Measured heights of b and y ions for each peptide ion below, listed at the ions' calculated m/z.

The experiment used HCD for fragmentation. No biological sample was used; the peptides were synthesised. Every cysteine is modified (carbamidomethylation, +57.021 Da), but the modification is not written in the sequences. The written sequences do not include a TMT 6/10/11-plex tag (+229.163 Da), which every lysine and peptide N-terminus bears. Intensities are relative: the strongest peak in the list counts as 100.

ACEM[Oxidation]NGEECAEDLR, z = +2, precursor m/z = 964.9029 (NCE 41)
175.119 32 y1
288.203 100 y2
301.207 18 b1
403.230 6 y3
461.238 14 b2
532.273 2 y4
590.281 18 b3
603.310 3 y5
737.316 1 b4
763.340 6 y6
892.383 5 y7
1078.447 4 y9
1192.490 4 y10

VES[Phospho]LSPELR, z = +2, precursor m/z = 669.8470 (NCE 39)
175.119 78 y1
288.203 100 y2
329.239 35 b1
458.281 25 b2
514.298 23 y4
601.330 14 y5
714.414 11 y6

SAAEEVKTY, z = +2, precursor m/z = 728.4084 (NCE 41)
317.202 33 b1
370.231 4 y4++
388.239 33 b2
459.276 33 b3
587.348 14 b7++
588.319 63 b4
640.387 31 y3
717.362 100 b5
739.455 16 y4
816.430 40 b6
868.498 8 y5
997.540 9 y6
1068.578 7 y7
1139.615 7 y8

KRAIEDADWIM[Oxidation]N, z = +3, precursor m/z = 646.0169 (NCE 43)
133.061 9 y1
280.096 17 y2
294.218 1 b1++
372.268 3 b2++
407.787 1 b3++
464.329 1 b4++
528.850 7 b5++
586.364 34 b6++
621.882 6 b7++
679.396 100 b8++
772.435 6 b9++
1171.720 2 b6
1357.784 5 b8

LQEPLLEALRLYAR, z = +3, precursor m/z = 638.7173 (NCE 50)
175.119 62 y1
246.156 9 y2
339.706 1 y5++
343.254 63 b1
396.248 1 y6++
409.219 11 y3
431.767 5 y7++
471.313 80 b2
522.303 19 y4
552.830 1 y9++
600.355 100 b3
657.898 5 y11++
697.408 17 b4
810.492 18 b5
862.526 2 y7
923.576 3 b6
1052.619 2 b7

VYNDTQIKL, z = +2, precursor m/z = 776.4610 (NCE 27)
329.239 80 b1
489.360 40 y2
492.302 24 b2
602.444 14 y3
606.345 11 b3
710.914 100 b8++
721.372 79 b4
730.502 8 y4
822.419 7 b5
831.550 65 y5
946.577 9 y6
950.478 13 b6
1060.620 11 y7
1063.562 15 b7
1223.683 29 y8

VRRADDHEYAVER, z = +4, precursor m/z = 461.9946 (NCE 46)
175.119 74 y1
214.485 3 b3+++
238.164 1 b4+++
243.174 3 b2++
276.506 53 b5+++
304.162 22 y2
314.849 49 b6+++
321.224 7 b3++
329.239 5 b1
356.743 8 b4++
360.535 13 b7+++
403.230 33 y3
403.549 5 b8+++
414.256 62 b5++
452.220 2 y7++
471.770 100 b6++
474.267 66 y4
485.340 5 b2
540.299 10 b7++
604.820 3 b8++
637.330 38 y5
686.352 1 b9++
766.373 10 y6
827.505 1 b5
903.432 3 y7

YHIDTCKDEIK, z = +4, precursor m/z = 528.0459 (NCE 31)
245.184 1 y2++
265.650 21 b2++
322.192 8 b3++
376.276 32 y1
379.705 67 b4++
393.234 12 b1
430.229 8 b5++
451.260 3 y7+++
459.585 12 b7+++
489.360 24 y2
497.927 26 b8+++
510.245 3 b6++
530.292 87 b2
540.941 27 b9+++
545.847 23 y5++
572.983 1 y10+++
578.636 4 b10+++
618.402 14 y3
625.863 34 y6++
643.377 6 b3
676.386 66 y7++
688.873 2 b7++
733.429 20 y4
733.900 100 y8++
746.387 3 b8++
758.403 7 b4
790.442 10 y9++
810.908 5 b9++
859.451 2 b5

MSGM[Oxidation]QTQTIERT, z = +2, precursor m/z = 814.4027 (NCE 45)
120.066 7 y1
276.167 90 y2
361.211 100 b1
405.209 15 y3
448.243 47 b2
505.264 82 b3
518.293 39 y4
619.341 14 y5
652.300 16 b4
747.400 46 y6
780.358 7 b5
848.447 11 y7
881.406 5 b6
976.506 18 y8

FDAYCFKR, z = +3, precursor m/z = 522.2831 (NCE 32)
175.119 22 y1
266.692 2 y2++
340.226 4 y3++
377.239 5 b1
420.242 2 y4++
492.266 69 b2
501.773 2 y5++
537.292 100 y6++
563.303 32 b3
594.805 12 y7++
679.445 1 y3
695.865 31 b7++
726.366 22 b4
839.476 2 y4
886.397 6 b5
1033.465 2 b6

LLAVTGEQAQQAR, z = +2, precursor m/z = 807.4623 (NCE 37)
175.119 35 y1
246.156 7 y2
343.254 100 b1
374.215 6 y3
456.338 58 b2
502.273 5 y4
527.375 65 b3
573.310 8 y5
626.444 39 b4
701.369 23 y6
727.492 18 b5
784.513 12 b6
830.411 4 y7
887.433 22 y8
913.556 22 b7
988.481 37 y9
1041.614 12 b8
1087.549 29 y10
1112.651 7 b9
1158.586 46 y11
1240.710 5 b10
1271.670 51 y12
1368.768 1 b11

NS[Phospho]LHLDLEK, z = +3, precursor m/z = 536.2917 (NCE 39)
344.213 19 b1
376.276 100 y1
381.181 34 b4++
492.290 8 y6++
495.236 25 b6++
505.318 87 y2
511.211 10 b2
618.402 79 y3
733.429 99 y4
761.354 6 b4
846.513 41 y5
983.572 2 y6

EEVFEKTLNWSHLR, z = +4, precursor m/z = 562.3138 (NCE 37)
175.119 27 y1
213.135 11 y3++
256.651 4 y4++
288.203 17 y2
349.690 7 y5++
359.213 15 b1
406.712 3 y6++
425.262 36 y3
488.255 63 b2
512.294 74 y4
587.324 100 b3
610.850 83 b6++
661.374 80 b7++
691.379 2 b13+++
692.407 13 y9++
698.373 46 y5
717.916 28 b8++
734.392 32 b4
756.928 13 y10++
774.937 65 b9++
812.416 75 y6
830.462 9 y11++
863.435 8 b5
867.977 3 b10++
911.493 2 b11++
925.500 10 y7
1026.548 6 y8

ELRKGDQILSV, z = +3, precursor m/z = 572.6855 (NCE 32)
118.086 9 y1
205.118 45 y2
359.213 18 b1
559.345 9 y5
579.356 100 b6++
643.385 18 b7++
679.422 18 y10++
699.927 27 b8++
756.469 27 b9++
799.985 9 b10++